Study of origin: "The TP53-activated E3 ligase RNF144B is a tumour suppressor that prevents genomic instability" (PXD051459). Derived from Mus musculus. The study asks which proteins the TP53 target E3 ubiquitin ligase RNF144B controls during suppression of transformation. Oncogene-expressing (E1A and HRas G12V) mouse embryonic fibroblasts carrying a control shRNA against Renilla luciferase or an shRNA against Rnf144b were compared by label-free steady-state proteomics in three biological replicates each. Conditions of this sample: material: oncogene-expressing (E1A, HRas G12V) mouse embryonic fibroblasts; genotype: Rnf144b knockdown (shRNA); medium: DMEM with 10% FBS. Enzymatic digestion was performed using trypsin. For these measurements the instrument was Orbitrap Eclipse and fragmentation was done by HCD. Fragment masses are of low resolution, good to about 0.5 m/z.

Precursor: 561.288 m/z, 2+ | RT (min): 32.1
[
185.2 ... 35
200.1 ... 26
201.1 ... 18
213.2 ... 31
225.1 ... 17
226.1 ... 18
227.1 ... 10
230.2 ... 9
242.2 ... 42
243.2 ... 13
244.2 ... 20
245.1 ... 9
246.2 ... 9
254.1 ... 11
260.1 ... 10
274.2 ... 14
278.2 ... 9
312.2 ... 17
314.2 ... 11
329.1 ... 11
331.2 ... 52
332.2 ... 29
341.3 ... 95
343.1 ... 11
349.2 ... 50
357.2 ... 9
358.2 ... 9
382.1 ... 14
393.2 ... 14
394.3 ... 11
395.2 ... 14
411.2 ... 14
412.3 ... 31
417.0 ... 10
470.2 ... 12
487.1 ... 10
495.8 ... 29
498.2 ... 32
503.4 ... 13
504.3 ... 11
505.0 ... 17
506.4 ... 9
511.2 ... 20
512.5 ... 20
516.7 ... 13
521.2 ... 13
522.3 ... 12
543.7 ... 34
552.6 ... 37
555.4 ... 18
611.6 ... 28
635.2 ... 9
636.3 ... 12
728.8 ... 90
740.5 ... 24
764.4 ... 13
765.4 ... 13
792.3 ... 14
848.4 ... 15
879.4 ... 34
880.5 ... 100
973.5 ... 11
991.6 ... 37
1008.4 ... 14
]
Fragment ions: 552.6: parent-H2O²⁺, 498.2: y4, 611.6: y5, 740.5: y6, 511.2: b5, 226.1: a3, 312.2: y2, 382.1: b4, 393.2: y3-H2O, 411.2: y3, 254.1: b3
Peptide: [Gln->pyro-Glu]-QAAQELSVHR
Match probability: 90%
Also possible: none
Chemical formula: C47H76N16O16; Monoisotopic mass: 1120.5625 Da; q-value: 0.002; Observed mass: 1120.561 Da